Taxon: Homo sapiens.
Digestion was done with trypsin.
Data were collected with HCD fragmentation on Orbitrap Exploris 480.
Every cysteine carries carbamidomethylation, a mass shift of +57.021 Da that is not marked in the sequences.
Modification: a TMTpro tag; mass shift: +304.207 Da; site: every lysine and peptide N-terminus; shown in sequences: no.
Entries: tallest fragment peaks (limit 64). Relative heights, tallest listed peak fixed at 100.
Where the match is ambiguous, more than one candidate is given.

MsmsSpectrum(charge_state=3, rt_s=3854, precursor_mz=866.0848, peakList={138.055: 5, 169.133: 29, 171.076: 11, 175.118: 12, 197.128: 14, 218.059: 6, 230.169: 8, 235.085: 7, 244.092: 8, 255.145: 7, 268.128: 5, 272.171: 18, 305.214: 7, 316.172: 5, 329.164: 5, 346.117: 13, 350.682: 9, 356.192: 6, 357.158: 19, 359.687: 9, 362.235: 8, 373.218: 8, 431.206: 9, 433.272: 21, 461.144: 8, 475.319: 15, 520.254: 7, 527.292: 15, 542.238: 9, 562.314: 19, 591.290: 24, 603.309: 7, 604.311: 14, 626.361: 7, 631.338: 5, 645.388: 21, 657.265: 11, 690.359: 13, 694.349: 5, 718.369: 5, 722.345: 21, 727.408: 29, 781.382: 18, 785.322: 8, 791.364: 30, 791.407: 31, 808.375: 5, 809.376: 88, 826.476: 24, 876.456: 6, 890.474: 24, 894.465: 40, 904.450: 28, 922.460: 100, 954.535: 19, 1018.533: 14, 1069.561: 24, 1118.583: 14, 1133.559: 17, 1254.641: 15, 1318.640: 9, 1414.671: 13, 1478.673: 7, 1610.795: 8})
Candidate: QECSIPVCGQDQVTVAM(+15.99)TPR
How sure: 99%
Molecular formula: C100[13C]7H179N29[15N]2O37S3
Calculated mass: 2595.2416 Da
Mass error: -3.5 ppm
Backbone bonds with an ion: 17 of 19
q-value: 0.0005
From protein: Prothrombin (F2, P00734)
Residues: 179-198
Species: Homo sapiens
Order not shown by the fragments: P6-V7, G9-Q10
Annotation: 169.13 = internal-PV-CO, 175.12 = y1, 197.13 = internal-PV, 218.06 = internal-CG, 244.09 = internal-QD, 255.15 = y2-NH3, 272.17 = y2, 305.21 = cleaved tag, 346.12 = internal-CGQ, 356.19 = y3-NH3, 357.16 = internal-PVC, 373.22 = y3, 433.27 = b1, 461.14 = internal-CGQD, 520.25 = y4, 527.29 = y5-CH4SO, 542.24 = internal-PVCGQ, 562.31 = b2, 591.29 = y5, 626.36 = y6-CH4SO, 657.27 = internal-PVCGQD, 690.36 = y6, 694.35 = a3, 722.35 = b3, 727.41 = y7-CH4SO, 781.38 = a4, 791.36 = b4-H2O, 791.41 = y7, 809.38 = b4, 826.48 = y8-CH4SO, 890.47 = y8, 894.47 = a5, 904.45 = b5-H2O, 922.46 = b5, 954.54 = y9-CH4SO, 1018.53 = y9, 1069.56 = y10-CH4SO, 1118.58 = b7, 1133.56 = y10, 1254.64 = y12-CH4SO, 1318.64 = y12, 1414.67 = y13-CH4SO, 1478.67 = y13, 1610.80 = y15-CH4SO